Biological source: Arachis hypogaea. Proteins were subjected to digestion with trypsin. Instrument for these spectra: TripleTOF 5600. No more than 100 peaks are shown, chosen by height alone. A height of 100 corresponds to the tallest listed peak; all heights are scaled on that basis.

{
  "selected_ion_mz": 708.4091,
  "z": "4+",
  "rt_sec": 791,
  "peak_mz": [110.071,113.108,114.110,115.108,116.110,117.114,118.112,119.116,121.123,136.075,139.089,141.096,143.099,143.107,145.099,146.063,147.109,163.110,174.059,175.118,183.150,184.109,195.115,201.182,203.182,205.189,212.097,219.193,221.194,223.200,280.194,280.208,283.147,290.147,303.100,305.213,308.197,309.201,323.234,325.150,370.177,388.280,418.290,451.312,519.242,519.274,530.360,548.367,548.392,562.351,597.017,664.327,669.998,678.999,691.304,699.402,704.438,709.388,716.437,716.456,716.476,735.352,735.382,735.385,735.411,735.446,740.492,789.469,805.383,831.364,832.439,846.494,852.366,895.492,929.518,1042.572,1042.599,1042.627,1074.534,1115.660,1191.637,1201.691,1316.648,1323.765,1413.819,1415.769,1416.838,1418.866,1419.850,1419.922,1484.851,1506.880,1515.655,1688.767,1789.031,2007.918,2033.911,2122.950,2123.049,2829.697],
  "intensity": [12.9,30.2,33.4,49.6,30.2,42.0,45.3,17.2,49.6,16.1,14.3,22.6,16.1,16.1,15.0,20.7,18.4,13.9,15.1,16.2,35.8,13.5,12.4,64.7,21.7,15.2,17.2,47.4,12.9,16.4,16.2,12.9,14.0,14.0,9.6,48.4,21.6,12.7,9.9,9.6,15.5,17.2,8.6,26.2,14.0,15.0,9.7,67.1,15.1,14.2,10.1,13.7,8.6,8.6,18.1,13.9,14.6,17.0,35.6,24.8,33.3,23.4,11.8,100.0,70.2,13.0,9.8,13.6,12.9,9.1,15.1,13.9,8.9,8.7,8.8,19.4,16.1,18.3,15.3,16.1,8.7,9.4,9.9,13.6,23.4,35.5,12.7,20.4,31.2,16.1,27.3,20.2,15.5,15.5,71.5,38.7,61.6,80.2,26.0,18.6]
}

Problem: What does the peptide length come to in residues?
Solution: It has 18 residues.

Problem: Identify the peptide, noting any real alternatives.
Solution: [Acetyl]-MEK[iTRAQ8plex]PPIPNASPSSK[iTRAQ8plex]PAPK[iTRAQ8plex] (99%)

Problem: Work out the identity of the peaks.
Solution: 451.312 is y1 +K[iTRAQ8plex], 548.367 is y2 +P, 716.456 is y4 +PA, 1419.850 is y8, 1506.880 is y9 +S, 789.469 is y10^2+ +A, 846.494 is y11^2+ +N, 1789.031 is y12 +P, 597.017 is y12^3+, 699.402 is y15^3+ +PPI, 174.059 is b1 +[Acetyl]-M, 303.100 is b2 +E, 735.411 is b3 +K[iTRAQ8plex], 832.439 is b4 +P, 929.518 is b5 +P, 1042.599 is b6 +I, 530.360 is y2-H2O, 146.063 is a1, 308.197 is int(PPI), 740.492 is int(K[iTRAQ8plex]PPI), 305.213 is cleaved tag, 113.108 is reporter ion, 114.110 is reporter ion, 115.108 is reporter ion, 116.110 is reporter ion, 117.114 is reporter ion, 118.112 is reporter ion, 119.116 is reporter ion, 121.123 is reporter ion